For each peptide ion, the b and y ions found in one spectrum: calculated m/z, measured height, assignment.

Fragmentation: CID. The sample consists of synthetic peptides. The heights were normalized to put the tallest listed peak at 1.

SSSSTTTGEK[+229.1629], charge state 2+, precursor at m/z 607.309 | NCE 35
(262.103, 0.02) = b3
(349.135, 0.03) = b4
(376.276, 0.53) = y1
(433.245, 0.09) = y6^2+
(450.183, 0.07) = b5
(476.761, 0.10) = y7^2+
(505.318, 0.28) = y2
(520.277, 0.19) = y8^2+
(551.231, 0.14) = b6
(562.340, 1.00) = y3
(563.793, 0.22) = y9^2+
(652.278, 0.08) = b7
(663.387, 0.68) = y4
(709.300, 0.08) = b8
(764.435, 0.54) = y5
(838.342, 0.18) = b9
(865.483, 0.19) = y6
(952.515, 0.06) = y7
(1039.547, 0.05) = y8

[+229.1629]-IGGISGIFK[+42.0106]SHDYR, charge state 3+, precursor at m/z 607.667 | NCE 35
(338.182, 0.41) = y2
(339.154, 0.11) = y5^2+
(343.254, 0.03) = b1
(424.206, 0.07) = y6^2+
(453.209, 0.06) = y3
(457.297, 0.07) = b3
(497.741, 0.07) = y7^2+
(554.283, 0.02) = y8^2+
(570.381, 0.03) = b4
(572.850, 0.01) = b9^2+
(590.268, 0.11) = y4
(626.309, 0.03) = y10^2+
(657.413, 0.03) = b5
(677.300, 0.10) = y5
(714.435, 0.06) = b6
(739.873, 0.03) = y13^2+
(742.409, 1.00) = b12^2+
(823.941, 0.04) = b13^2+
(827.519, 0.10) = b7
(847.406, 0.06) = y6
(994.474, 0.12) = y7
(1144.693, 0.02) = b9
(1231.725, 0.01) = b10

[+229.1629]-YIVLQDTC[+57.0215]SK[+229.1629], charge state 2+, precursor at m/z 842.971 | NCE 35
(376.276, 0.10) = y1
(393.234, 0.42) = b1
(463.308, 0.11) = y2
(506.318, 0.55) = b2
(605.386, 0.57) = b3
(623.338, 0.15) = y3
(718.470, 0.50) = b4
(724.386, 1.00) = y4
(846.529, 0.04) = b5
(961.556, 0.65) = b6
(967.472, 0.37) = y6
(1062.603, 0.07) = b7
(1080.556, 0.50) = y7
(1179.624, 0.49) = y8
(1222.634, 0.05) = b8
(1292.708, 0.32) = y9
(1309.666, 0.06) = b9

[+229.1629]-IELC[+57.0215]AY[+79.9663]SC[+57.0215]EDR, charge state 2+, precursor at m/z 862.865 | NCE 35
(290.146, 0.14) = y2
(343.254, 0.36) = b1
(419.188, 0.07) = y3
(472.297, 1.00) = b2
(490.663, 0.03) = y7^2+
(570.678, 0.01) = y8^2+
(579.219, 0.09) = y4
(585.381, 0.61) = b3
(627.220, 0.01) = y9^2+
(666.251, 0.23) = y5
(691.741, 0.02) = y10^2+
(745.412, 0.40) = b4
(816.449, 0.46) = b5
(909.281, 0.26) = y6
(980.318, 0.41) = y7
(1059.478, 0.43) = b6
(1140.349, 0.32) = y8
(1146.510, 0.12) = b7
(1253.433, 0.66) = y9
(1306.541, 0.11) = b8
(1382.475, 0.24) = y10
(1435.584, 0.41) = b9
(1550.611, 0.83) = b10

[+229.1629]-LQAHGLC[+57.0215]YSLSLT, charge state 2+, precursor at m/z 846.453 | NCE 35
(343.254, 0.03) = b1
(471.313, 0.06) = b2
(505.276, 0.20) = b7^2+
(542.350, 0.09) = b3
(586.808, 0.31) = b8^2+
(630.324, 0.43) = b9^2+
(679.409, 0.26) = b4
(686.866, 0.49) = b10^2+
(730.382, 1.00) = b11^2+
(736.430, 0.14) = b5
(786.924, 0.26) = b12^2+
(849.514, 0.06) = b6
(1009.545, 0.11) = b7
(1013.497, 0.03) = y9
(1150.556, 0.06) = y10
(1172.608, 0.11) = b8
(1372.724, 0.03) = b10